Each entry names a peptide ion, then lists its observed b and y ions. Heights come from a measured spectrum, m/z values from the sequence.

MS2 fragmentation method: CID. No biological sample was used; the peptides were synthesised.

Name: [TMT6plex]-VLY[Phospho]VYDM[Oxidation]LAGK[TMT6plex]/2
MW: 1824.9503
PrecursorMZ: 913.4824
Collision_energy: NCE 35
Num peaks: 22
329.239 240 b1
376.276 799 y1
433.297 320 y2
442.323 160 b2
504.334 270 y3
571.310 60 y8++
617.418 170 y4
685.352 260 b3
692.825 70 y9++
749.367 130 y10++
764.454 539 y5
784.421 509 b4
947.484 330 b5
1042.544 330 y7
1062.511 999 b6
1141.612 230 y8
1209.546 130 b7
1322.630 150 b8
1384.642 140 y9
1393.668 200 b9
1450.689 130 b10
1497.726 220 y10

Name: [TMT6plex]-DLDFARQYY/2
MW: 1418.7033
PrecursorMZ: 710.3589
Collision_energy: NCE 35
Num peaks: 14
345.197 180 b1
458.281 50 b2
474.261 190 b6++
538.264 120 y8++
573.308 999 b3
619.822 280 b8++
629.304 460 y4
700.341 40 y5
720.377 100 b4
791.414 120 b5
847.410 919 y6
947.515 50 b6
962.437 70 y7
1075.573 160 b7

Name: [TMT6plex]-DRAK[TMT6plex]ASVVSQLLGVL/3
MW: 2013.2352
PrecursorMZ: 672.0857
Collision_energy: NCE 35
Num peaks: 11
500.819 92 b5++
501.298 92 b2
593.869 19 b7++
643.403 55 b8++
750.949 278 b10++
807.491 425 b11++
835.530 37 y14++
864.033 296 b12++
892.543 999 b13++
929.593 37 b4
942.078 111 b14++

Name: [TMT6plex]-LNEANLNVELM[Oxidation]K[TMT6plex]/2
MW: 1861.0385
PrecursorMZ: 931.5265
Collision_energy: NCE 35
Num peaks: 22
343.254 276 b1
376.276 510 y1
457.297 383 b2
523.311 298 y2
586.340 999 b3
636.395 553 y3
657.377 595 b4
765.438 553 y4
771.420 680 b5
864.506 701 y5
884.504 893 b6
978.549 553 y6
998.547 659 b7
1091.633 319 y7
1097.615 786 b8
1205.676 361 y8
1226.658 978 b9
1276.713 638 y9
1339.742 531 b10
1405.756 170 y10
1486.777 276 b11
1519.799 340 y11

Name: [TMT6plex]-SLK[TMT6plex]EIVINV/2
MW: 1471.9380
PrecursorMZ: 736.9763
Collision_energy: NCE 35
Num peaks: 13
444.282 20 y4
458.797 110 b4++
515.339 230 b5++
564.873 490 b6++
578.879 50 y8++
621.415 519 b7++
678.437 999 b8++
686.408 50 y6
916.587 30 b4
1029.671 30 b5
1128.739 50 b6
1156.750 20 y8
1241.823 20 b7

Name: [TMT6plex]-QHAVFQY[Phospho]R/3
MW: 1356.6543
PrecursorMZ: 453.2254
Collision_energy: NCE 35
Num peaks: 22
175.119 70 y1
248.147 579 b2++
273.607 10 y3++
283.666 999 b3++
333.200 599 b4++
347.141 150 y4++
358.229 100 b1
396.676 100 y5++
406.734 90 b5++
418.149 150 y2
432.194 250 y6++
470.764 60 b6++
495.288 390 b2
500.724 60 y7++
546.207 160 y3
566.325 180 b3
592.279 80 b7++
665.393 70 b4
693.276 849 y4
792.344 260 y5
812.462 10 b5
863.381 50 y6

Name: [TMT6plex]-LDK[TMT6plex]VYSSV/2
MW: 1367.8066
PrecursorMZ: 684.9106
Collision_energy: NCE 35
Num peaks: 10
343.254 90 b1
458.281 999 b2
539.339 769 b5++
582.855 629 b6++
626.371 250 b7++
815.539 40 b3
911.540 470 y6
914.608 60 b4
1026.567 150 y7
1077.671 30 b5

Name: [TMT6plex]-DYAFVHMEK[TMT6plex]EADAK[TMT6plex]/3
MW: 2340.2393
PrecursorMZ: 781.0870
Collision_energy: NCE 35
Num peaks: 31
345.197 103 b1
376.276 327 y1
447.313 482 y2
481.750 52 b6++
508.260 69 b2
547.271 17 b7++
560.342 155 y6++
562.340 103 y3
579.298 103 b3
611.792 52 b8++
624.864 52 y7++
633.377 138 y4
690.384 207 y8++
726.366 224 b4
758.913 482 y9++
762.419 207 y5
790.421 34 b9++
808.448 155 y10++
825.434 172 b5
854.942 190 b10++
881.982 86 y11++
890.461 69 b11++
917.500 69 y12++
947.974 999 b12++
962.493 121 b6
983.493 103 b13++
999.032 241 y13++
1093.534 586 b7
1119.677 17 y6
1222.576 69 b8
1248.720 34 y7

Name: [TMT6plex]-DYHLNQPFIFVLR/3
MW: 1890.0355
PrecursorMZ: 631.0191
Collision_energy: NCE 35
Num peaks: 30
267.674 60 y4++
288.203 20 y2
323.163 240 b3++
324.216 10 y5++
345.197 150 b1
379.705 80 b4++
387.271 20 y3
436.727 410 b5++
446.276 180 y7++
500.756 999 b6++
508.260 110 b2
510.305 50 y8++
534.340 140 y4
549.282 110 b7++
567.327 50 y9++
622.817 140 b8++
645.319 250 b3
647.424 120 y5
679.359 50 b9++
752.893 170 b10++
758.403 150 b4
773.930 150 y12++
794.492 160 y6
802.427 60 b11++
858.969 10 b12++
872.446 60 b5
891.545 989 y7
1000.505 70 b6
1019.604 90 y8
1133.647 80 y9

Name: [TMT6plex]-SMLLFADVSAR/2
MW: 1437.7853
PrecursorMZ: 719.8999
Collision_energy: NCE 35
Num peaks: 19
317.202 90 b1
333.188 20 y3
432.257 869 y4
448.243 140 b2
547.283 60 y5
561.327 250 b3
561.802 80 y10++
618.321 110 y6
674.411 380 b4
765.389 200 y7
821.479 170 b5
878.473 230 y8
892.516 140 b6
991.557 170 y9
1007.543 999 b7
1106.612 90 b8
1122.598 120 y10
1193.644 40 b9
1264.681 30 b10

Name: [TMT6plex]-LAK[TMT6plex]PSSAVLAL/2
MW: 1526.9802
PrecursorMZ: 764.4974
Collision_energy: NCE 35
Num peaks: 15
343.254 20 b1
414.291 20 b2
478.321 10 b5++
521.837 50 b6++
557.355 300 b7++
593.374 40 y10++
606.889 539 b8++
663.431 999 b9++
698.950 699 b10++
757.445 20 y8
771.549 60 b3
1113.703 20 b7
1114.703 30 y9
1185.740 40 y10
1212.772 20 b8

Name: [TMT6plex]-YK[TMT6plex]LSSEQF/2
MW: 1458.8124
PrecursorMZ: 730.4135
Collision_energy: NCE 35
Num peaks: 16
294.145 20 y2
393.234 50 b1
475.807 150 b4++
510.219 30 y4
519.323 140 b5++
534.300 10 y7++
583.845 679 b6++
597.251 20 y5
647.874 999 b7++
710.336 10 y6
750.491 80 b2
863.576 70 b3
950.608 40 b4
1037.640 40 b5
1067.593 90 y7
1166.682 130 b6

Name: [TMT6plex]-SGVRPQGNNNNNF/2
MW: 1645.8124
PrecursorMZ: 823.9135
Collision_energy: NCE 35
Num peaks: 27
280.129 20 y2
317.202 70 b1
374.224 120 b2
427.756 30 b6++
456.267 10 b7++
473.292 190 b3
508.215 10 y4
513.288 140 b8++
570.310 150 b9++
587.771 250 y10++
622.258 20 y5
627.331 320 b10++
629.393 340 b4
684.352 999 b11++
726.446 40 b5
736.301 70 y6
793.322 549 y7
854.505 130 b6
911.526 40 b7
1018.434 160 y9
1025.569 60 b8
1139.612 40 b9
1174.535 90 y10
1253.655 20 b10
1273.603 30 y11
1330.625 50 y12
1367.698 10 b11

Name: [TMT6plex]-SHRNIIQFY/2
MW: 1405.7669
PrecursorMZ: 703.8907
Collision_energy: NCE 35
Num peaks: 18
317.202 30 b1
329.150 80 y2
362.706 80 b4++
419.248 120 b5++
454.261 30 b2
457.208 50 y3
475.790 230 b6++
539.820 999 b7++
570.292 10 y4
610.362 30 b3
613.354 679 b8++
683.376 20 y5
724.405 10 b4
837.489 70 b5
950.573 200 b6
953.520 30 y7
1078.632 110 b7
1090.579 60 y8